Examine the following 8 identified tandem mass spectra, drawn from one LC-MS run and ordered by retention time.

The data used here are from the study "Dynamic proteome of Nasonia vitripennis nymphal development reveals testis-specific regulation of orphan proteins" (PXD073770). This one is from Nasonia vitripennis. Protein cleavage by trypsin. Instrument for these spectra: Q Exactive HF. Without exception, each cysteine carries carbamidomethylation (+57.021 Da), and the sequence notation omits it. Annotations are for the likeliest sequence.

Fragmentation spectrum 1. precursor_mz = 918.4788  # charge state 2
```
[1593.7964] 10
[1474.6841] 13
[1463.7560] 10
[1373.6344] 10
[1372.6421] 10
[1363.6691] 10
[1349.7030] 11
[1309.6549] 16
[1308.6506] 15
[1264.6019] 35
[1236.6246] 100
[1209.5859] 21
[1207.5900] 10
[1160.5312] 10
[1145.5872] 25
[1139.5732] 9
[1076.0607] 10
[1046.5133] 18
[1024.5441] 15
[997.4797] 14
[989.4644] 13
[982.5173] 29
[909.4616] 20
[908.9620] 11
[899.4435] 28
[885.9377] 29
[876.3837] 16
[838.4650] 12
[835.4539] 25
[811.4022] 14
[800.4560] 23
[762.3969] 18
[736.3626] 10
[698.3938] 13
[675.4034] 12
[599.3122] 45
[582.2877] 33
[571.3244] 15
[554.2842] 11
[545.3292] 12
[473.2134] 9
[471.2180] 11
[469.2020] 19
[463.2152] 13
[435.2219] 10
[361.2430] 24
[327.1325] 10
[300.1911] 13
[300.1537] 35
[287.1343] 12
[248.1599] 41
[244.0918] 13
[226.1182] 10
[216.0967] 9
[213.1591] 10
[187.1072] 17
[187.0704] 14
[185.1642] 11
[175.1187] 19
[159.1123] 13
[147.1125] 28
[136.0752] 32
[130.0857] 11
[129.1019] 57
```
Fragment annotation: 129.10 [y1-H2O] | 130.09 [y1-NH3] | 136.08 [imm(Y)] | 147.11 [y1] | 185.16 [internal VI-CO] | 213.16 [internal VI] | 216.10 [internal SQ] | 226.12 [b2-NH3] | 244.09 [internal NE] | 248.16 [y2] | 361.24 [y3] | 469.20 [b4-NH3] | 471.22 [internal NENL] | 582.29 [b5-NH3] | 599.31 [b5] | 675.40 [y6] | 811.40 [b7] | 838.47 [y7] | 908.96 [precursor-H2O^2] | 909.46 [precursor-NH3^2] | 997.48 [b8] | 1024.54 [y8] | 1139.57 [y9] | 1160.53 [b9] | 1236.62 [y10] | 1349.70 [y11] | 1463.76 [y12] | 1474.68 [b12]
Candidates:
- KNENLPDWYSQVITK with an M+1 precursor [99%]
Modified residues: none; Monoisotopic mass: 1833.9261 Da; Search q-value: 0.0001; Precursor neutral mass: 1834.943 Da (M+1 peak)

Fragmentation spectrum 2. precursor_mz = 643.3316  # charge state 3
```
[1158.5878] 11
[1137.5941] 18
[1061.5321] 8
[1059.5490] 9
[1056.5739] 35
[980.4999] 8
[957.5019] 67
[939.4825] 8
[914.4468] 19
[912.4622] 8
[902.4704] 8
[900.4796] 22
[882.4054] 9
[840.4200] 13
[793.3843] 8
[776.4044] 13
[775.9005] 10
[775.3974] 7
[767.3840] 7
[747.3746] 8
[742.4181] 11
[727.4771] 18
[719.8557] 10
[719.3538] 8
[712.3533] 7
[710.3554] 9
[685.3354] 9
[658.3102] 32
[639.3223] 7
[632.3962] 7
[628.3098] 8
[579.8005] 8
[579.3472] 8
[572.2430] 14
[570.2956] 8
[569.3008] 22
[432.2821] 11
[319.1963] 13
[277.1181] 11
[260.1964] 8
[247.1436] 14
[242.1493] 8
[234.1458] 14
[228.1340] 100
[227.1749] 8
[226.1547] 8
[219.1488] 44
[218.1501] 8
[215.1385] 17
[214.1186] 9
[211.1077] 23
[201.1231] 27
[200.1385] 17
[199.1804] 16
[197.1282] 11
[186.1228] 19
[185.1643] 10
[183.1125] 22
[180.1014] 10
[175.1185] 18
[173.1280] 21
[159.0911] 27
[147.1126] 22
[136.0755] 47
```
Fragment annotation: 136.08 [imm(Y)] | 147.11 [y1] | 219.15 [a2] | 234.15 [y2] | 247.14 [b2] | 569.30 [y9^2] | 710.36 [y12-H2O^2] | 719.35 [y12^2] | 719.86 [y12^2 iso1] | 767.38 [y13-NH3^2] | 775.90 [y13^2] | 776.40 [y13^2 iso1] | 840.42 [y14^2] | 1137.59 [y9]
Candidates:
- VFELANDPKLCYLESK with an M+2 precursor [99%]
Modified residues: only the fixed ones; Monoisotopic mass: 1924.9605 Da; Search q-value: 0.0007; Precursor neutral mass: 1926.973 Da (M+2 peak)

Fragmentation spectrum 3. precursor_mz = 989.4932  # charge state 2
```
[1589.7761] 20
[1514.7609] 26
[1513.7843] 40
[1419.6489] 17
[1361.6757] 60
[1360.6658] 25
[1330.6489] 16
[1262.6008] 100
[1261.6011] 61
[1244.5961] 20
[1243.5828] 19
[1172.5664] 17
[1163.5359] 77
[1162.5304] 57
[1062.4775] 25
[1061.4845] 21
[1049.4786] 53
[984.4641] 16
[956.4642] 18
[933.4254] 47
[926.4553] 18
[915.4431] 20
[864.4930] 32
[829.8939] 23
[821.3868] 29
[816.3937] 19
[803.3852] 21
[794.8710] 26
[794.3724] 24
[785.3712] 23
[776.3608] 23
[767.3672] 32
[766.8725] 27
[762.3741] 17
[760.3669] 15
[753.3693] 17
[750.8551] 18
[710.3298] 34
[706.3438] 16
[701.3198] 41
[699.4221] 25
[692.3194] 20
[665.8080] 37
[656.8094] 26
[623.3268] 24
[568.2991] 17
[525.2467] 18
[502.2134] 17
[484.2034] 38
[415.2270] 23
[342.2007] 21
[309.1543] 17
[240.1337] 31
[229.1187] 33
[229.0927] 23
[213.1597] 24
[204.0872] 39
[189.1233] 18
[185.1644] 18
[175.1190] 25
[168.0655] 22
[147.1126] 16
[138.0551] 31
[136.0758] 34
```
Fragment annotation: 175.12 [y1] | 484.20 [b5-H2O] | 502.21 [b5] | 933.43 [y8] | 1061.48 [y9] | 1162.53 [y10] | 1163.54 [y10 iso1] | 1243.58 [y11-H2O] | 1244.60 [y11-H2O iso1] | 1261.60 [y11] | 1262.60 [y11 iso1] | 1360.67 [y12] | 1361.68 [y12 iso1]
Candidates:
- ESGIDIVVTQGDESLQER with an M+3 precursor [90%]
Modified residues: none; Monoisotopic mass: 1973.9542 Da; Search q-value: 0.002; Precursor neutral mass: 1976.972 Da (M+3 peak)

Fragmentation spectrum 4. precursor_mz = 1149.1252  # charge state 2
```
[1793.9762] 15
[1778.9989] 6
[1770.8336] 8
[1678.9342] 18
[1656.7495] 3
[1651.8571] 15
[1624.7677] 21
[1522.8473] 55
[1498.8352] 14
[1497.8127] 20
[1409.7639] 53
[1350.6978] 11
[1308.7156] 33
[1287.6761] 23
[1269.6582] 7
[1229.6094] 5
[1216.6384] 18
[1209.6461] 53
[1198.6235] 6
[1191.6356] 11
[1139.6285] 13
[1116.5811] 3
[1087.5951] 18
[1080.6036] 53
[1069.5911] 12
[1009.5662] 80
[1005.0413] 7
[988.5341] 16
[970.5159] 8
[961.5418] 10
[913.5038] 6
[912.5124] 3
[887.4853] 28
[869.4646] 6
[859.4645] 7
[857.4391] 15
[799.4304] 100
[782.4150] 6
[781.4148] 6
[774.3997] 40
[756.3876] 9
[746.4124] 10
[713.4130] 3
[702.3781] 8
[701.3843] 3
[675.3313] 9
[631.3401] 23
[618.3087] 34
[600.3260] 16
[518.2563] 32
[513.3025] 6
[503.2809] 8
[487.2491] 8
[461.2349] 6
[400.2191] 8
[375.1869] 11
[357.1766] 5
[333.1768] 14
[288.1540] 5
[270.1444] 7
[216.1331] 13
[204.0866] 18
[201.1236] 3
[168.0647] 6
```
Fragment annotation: 201.12 [internal SL] | 216.13 [internal SK] | 270.14 [b3-H2O] | 288.15 [b3] | 333.18 [y3] | 357.18 [b4-H2O] | 375.19 [b4] | 400.22 [internal KDGV] | 461.23 [y4] | 503.28 [b5] | 518.26 [y5] | 618.31 [b6] | 631.34 [y6] | 675.33 [b7] | 702.38 [y7] | 756.39 [b8-H2O] | 774.40 [b8] | 781.41 [y8-H2O] | 782.42 [y8-H2O iso1] | 799.43 [y8] | 869.46 [b9-H2O] | 887.49 [b9] | 912.51 [y9] | 970.52 [b10-H2O] | 988.53 [b10] | 1005.04 [y20^2] | 1009.57 [y10] | 1069.59 [b11-H2O] | 1080.60 [y11] | 1087.60 [b11] | 1191.64 [y12-H2O] | 1198.62 [b12-H2O] | 1209.65 [y12] | 1216.64 [b12] | 1269.66 [b13-H2O] | 1287.68 [b13] | 1308.72 [y13] | 1409.76 [y14] | 1497.81 [b15] | 1522.85 [y15] | 1678.93 [y17] | 1779.00 [b18] | 1793.98 [y18]
Candidates:
- SSLSKDGVLTVEAPLPALGQGEK with an M+1 precursor [99%]
Modified residues: none; Monoisotopic mass: 2295.2322 Da; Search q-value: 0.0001; Precursor neutral mass: 2296.236 Da (M+1 peak)

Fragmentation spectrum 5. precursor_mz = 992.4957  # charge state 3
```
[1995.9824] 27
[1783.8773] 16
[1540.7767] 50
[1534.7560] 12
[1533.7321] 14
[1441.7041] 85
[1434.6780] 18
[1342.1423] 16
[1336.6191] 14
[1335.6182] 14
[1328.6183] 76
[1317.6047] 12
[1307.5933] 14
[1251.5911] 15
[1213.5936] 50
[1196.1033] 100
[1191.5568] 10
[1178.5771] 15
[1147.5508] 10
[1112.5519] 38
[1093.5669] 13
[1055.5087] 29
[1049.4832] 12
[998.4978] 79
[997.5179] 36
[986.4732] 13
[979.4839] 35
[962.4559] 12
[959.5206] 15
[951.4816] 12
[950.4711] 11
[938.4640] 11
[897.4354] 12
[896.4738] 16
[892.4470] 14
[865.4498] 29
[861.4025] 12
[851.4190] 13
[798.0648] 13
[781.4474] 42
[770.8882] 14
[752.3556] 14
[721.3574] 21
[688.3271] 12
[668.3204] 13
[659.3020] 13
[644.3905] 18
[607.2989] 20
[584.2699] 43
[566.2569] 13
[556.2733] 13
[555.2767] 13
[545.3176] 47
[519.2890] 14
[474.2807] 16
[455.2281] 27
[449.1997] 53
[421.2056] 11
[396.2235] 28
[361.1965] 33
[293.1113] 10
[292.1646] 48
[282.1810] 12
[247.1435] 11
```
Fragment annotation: 282.18 [internal PAL] | 292.16 [b2] | 293.11 [internal YE] | 361.20 [y2] | 396.22 [internal PALN] | 421.21 [internal KYE] | 455.23 [b3] | 474.28 [y3] | 545.32 [y4] | 555.28 [internal PDGSVV] | 556.27 [a4] | 566.26 [b4-H2O] | 584.27 [b4] | 607.30 [y10^2] | 644.39 [y5] | 659.30 [b12-H2O^2] | 668.32 [b12^2] | 721.36 [y12^2] | 752.36 [b6] | 770.89 [y13^2] | 781.45 [y6] | 865.45 [b7] | 892.45 [y16^2] | 896.47 [y7] | 962.46 [b8-NH3] | 979.48 [b8] | 986.47 [precursor-NH3^3] | 997.52 [y8] | 998.50 [y18^2] | 1055.51 [y19^2] | 1112.55 [y9] | 1191.56 [b10] | 1196.10 [y22^2] | 1213.59 [y10] | 1317.60 [b12-H2O] | 1328.62 [y11] | 1335.62 [b12] | 1336.62 [b12 iso1] | 1342.14 [y24^2] | 1434.68 [b13] | 1441.70 [y12] | 1533.73 [b14] | 1540.78 [y13] | 1783.88 [y16] | 1995.98 [y18]
Candidates:
- YKYEPALNPDGSVVLDTDTDHVAIWR with an M+1 precursor [99%]
Modified residues: none; Monoisotopic mass: 2973.4509 Da; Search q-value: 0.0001; Precursor neutral mass: 2974.465 Da (M+1 peak)

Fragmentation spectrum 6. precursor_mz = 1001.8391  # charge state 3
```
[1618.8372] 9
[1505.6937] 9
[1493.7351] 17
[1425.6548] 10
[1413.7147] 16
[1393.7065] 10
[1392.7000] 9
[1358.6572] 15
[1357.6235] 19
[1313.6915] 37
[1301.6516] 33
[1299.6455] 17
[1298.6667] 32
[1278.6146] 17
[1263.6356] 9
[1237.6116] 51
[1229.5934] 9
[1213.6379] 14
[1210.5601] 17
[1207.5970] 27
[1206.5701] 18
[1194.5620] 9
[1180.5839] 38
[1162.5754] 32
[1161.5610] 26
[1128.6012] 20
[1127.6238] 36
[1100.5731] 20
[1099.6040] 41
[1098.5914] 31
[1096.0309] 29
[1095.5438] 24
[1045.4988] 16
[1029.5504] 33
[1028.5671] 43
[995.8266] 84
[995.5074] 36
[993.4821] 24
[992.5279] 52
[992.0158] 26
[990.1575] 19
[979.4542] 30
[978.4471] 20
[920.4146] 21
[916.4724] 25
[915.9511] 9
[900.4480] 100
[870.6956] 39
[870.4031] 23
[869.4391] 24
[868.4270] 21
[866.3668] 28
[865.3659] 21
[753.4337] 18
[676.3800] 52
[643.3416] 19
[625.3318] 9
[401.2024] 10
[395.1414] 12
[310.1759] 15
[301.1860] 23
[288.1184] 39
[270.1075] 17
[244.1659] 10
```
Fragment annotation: 244.17 [y2] | 270.11 [b3-H2O] | 288.12 [b3] | 301.19 [y3] | 401.20 [b4] | 625.33 [b6-H2O] | 643.34 [b6] | 900.45 [y8] | 915.95 [y15^2] | 979.45 [b17-NH3^2] | 995.51 [precursor-H2O^3] | 995.83 [precursor-NH3^3] | 1095.54 [y18^2] | 1127.62 [y10] | 1180.58 [y20^2] | 1229.59 [b21^2] | 1237.61 [y21^2] | 1301.65 [y22^2] | 1313.69 [y11] | 1393.71 [y24^2]
Candidates:
- ESALKNGLTEEQFNQWVKPEEMLGPK with an M+1 precursor [99%]
Modified residues: none; Monoisotopic mass: 3001.4855 Da; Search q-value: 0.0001; Precursor neutral mass: 3002.495 Da (M+1 peak)

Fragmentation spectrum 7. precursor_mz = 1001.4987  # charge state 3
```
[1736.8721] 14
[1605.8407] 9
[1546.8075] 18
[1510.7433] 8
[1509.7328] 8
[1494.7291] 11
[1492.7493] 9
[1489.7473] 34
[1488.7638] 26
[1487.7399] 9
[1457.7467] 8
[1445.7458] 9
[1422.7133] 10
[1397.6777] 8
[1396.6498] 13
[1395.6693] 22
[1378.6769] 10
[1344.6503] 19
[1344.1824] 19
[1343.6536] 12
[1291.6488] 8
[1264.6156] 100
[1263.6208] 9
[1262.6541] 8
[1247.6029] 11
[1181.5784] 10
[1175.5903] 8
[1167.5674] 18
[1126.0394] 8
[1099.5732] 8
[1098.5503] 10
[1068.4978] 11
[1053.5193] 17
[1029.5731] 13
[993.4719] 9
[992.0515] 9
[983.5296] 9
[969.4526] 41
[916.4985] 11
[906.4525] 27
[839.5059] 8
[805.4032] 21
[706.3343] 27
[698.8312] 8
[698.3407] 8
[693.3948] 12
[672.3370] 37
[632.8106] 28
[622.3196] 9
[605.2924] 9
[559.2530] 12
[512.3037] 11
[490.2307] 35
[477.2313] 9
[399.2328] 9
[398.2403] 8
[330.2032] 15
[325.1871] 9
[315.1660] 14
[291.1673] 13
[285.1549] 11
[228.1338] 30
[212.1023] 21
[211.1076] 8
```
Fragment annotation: 211.11 [b2-NH3] | 212.10 [internal PN] | 228.13 [b2] | 291.17 [y3] | 315.17 [b3] | 325.19 [internal PNI] | 477.23 [y5] | 605.29 [y6] | 622.32 [b6-NH3] | 632.81 [y12^2] | 698.34 [y13^2] | 706.33 [y7] | 805.40 [y8] | 906.45 [y9] | 1053.52 [y10] | 1068.50 [y20^2] | 1098.55 [b20^2] | 1167.57 [y11] | 1181.58 [y22^2] | 1247.60 [y12-NH3] | 1264.62 [y12] | 1343.65 [y25^2] | 1378.68 [y26-NH3^2] | 1395.67 [y13] | 1488.76 [b14-H2O] | 1489.75 [b14-NH3] | 1494.73 [y14] | 1605.84 [b15] | 1736.87 [b16]
Candidates:
- LNSPNILITNHDSSVMPNFTVTQADGSK with an M+2 precursor [99%]
Modified residues: none; Monoisotopic mass: 2999.4658 Da; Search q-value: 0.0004; Precursor neutral mass: 3001.474 Da (M+2 peak)

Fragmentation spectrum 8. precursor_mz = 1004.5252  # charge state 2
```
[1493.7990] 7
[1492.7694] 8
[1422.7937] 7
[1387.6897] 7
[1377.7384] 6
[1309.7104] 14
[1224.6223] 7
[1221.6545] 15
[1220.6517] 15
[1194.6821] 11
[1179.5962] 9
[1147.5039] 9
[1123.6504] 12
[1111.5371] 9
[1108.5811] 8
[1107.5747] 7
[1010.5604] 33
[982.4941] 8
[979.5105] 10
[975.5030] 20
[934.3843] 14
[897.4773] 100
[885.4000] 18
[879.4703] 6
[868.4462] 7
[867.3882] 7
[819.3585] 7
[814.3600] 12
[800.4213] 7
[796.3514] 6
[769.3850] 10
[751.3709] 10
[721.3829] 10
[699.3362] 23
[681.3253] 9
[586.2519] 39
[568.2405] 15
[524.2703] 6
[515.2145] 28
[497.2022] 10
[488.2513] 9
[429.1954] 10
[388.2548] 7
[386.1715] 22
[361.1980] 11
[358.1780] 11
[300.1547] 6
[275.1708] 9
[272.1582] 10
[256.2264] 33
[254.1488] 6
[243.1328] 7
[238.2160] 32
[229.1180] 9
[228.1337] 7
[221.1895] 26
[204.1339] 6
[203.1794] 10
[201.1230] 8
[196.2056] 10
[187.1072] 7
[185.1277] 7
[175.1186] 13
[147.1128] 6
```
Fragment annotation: 147.11 [y1] | 185.13 [b2] | 187.11 [y2-NH3] | 204.13 [y2] | 254.15 [b3-H2O] | 272.16 [b3] | 275.17 [y3] | 388.25 [y4] | 769.39 [b8-H2O] | 868.45 [y16^2] | 979.51 [y9] | 1107.57 [y10] | 1108.58 [y10 iso1] | 1220.65 [y11] | 1221.65 [y11 iso1] | 1387.69 [b13-H2O]
Candidates:
- LASMLDGVLQYVDDVLAGK with an M+1 precursor [85%]
- something unlisted [15%]
Modified residues: none; Monoisotopic mass: 2006.0394 Da; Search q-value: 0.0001; Precursor neutral mass: 2007.036 Da (M+1 peak)